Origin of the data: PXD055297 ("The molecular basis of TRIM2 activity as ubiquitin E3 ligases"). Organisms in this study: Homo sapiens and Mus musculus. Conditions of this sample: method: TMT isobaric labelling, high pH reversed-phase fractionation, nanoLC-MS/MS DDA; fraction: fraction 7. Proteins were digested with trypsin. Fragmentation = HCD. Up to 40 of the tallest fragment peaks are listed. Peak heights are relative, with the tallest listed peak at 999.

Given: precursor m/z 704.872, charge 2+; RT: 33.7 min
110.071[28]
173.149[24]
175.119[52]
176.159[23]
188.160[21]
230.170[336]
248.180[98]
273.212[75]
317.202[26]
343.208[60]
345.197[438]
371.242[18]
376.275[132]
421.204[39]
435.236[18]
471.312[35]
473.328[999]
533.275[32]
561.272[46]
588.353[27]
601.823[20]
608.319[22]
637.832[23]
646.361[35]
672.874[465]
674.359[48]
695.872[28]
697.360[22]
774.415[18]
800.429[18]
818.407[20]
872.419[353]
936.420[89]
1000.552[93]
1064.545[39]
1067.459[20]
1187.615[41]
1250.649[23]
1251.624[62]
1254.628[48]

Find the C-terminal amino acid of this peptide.
Lysine, symbol K.

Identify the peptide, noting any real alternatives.
[+229.1629]-N[+0.9840]SELM[+15.9949]DPK[+229.1629] - 99%

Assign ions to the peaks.
- 230.170: cleaved tag
- 317.202: a1
- 345.197: b1
- 376.275: y1
- 473.328: y2
- 533.275: a3
- 561.272: b3
- 588.353: y3
- 646.361: a4
- 672.874: parent-CH4SO^2+
- 674.359: b4
- 695.872: parent-H2O^2+
- 872.419: b6-CH4SO
- 936.420: b6
- 1000.552: y7-CH4SO
- 1064.545: y7